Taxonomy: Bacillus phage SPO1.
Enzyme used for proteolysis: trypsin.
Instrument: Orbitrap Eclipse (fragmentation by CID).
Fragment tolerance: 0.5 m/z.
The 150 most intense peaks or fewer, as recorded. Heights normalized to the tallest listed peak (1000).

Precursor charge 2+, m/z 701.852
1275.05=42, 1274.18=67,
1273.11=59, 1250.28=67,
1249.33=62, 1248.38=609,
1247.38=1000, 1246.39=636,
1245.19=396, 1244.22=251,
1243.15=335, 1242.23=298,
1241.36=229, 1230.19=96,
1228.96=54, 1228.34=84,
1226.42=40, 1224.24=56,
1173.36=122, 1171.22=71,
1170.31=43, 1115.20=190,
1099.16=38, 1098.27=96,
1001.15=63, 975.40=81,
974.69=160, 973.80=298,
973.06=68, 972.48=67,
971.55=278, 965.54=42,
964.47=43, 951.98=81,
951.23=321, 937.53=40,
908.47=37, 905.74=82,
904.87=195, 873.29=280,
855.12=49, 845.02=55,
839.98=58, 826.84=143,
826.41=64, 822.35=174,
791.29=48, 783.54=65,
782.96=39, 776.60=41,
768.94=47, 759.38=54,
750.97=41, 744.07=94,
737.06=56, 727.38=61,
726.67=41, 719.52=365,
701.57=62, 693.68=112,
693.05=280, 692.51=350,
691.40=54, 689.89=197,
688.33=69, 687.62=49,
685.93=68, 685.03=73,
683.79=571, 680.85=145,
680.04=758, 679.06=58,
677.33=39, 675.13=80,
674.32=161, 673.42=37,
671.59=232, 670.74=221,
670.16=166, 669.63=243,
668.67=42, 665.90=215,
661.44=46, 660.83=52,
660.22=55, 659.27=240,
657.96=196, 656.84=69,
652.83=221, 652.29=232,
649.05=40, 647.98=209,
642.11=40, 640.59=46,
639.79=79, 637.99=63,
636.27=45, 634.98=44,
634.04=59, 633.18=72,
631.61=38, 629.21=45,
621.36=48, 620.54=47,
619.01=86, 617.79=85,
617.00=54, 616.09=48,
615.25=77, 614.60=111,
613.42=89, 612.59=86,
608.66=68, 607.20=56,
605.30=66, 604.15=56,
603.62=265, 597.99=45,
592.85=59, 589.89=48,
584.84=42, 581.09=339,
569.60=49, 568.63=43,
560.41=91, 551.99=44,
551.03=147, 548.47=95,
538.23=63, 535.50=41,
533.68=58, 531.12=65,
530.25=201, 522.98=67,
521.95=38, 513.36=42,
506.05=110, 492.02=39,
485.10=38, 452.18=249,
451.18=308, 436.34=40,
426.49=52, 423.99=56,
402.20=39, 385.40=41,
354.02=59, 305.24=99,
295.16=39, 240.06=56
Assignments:
ion	m/z
y3	402.20
b1	452.18
y4	530.25
y4 isotope	531.12
b2	581.09
y5	659.27
y5 isotope	660.22
p-H2O^2+	692.51
y6	822.35
b4	873.29
y7	951.23
Top candidate: (+304.21)-FEM(+31.99)EQNLR
Match confidence: tentative, 40%
Other possibilities: -